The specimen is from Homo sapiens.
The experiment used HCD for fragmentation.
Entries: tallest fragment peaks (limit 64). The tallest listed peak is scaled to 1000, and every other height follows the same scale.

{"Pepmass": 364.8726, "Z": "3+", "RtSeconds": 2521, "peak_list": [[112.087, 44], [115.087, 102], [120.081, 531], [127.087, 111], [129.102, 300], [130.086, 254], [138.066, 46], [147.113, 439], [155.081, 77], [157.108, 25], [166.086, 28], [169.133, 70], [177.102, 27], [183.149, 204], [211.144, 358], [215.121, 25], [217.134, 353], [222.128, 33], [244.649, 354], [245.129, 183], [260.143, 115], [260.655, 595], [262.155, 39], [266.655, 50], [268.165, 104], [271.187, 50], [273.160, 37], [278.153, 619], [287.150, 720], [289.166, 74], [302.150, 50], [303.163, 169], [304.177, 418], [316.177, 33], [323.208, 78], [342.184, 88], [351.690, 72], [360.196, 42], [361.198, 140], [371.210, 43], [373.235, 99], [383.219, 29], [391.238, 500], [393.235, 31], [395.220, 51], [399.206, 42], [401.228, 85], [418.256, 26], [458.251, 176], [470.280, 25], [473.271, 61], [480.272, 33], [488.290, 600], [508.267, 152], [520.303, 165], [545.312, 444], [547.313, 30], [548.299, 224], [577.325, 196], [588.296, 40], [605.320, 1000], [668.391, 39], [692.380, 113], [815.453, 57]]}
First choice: FRPFGPLMK (prob. 0.50) or FRPFGPIMK (prob. 0.50)
Measured neutral mass: 1091.596 Da
Marked peaks for the leading candidate: imm. R-NH3 112.087 | imm. F 120.081 | internal GP-CO 127.087 | y_1-H2O 129.102 | y_1-NH3 130.086 | y_1 147.113 | internal GP 155.081 | internal PL-CO 183.149 | internal PL 211.144 | internal PF-CO 217.134 | y_4(2+) 244.649 | internal PF 245.129 | y_2-H2O 260.143 | internal GPL 268.165 | y_5(2+) 273.160 | y_2 278.153 | b_2-NH3 287.150 | internal PFG 302.150 | b_5(2+) 303.163 | b_2 304.177 | internal PLM 342.184 | b_6(2+) 351.690 | a_3 373.235 | b_3-H2O 383.219 | y_3 391.238 | y_7(2+) 395.220 | internal PFGP 399.206 | b_3 401.228 | internal RPFG 458.251 | y_4-H2O 470.280 | y_8(2+) 473.271 | y_4 488.290 | a_4 520.303 | y_5 545.312 | b_4 548.299 | a_5 577.325 | b_5-NH3 588.296 | b_5 605.320 | y_6 692.380 | b_7 815.453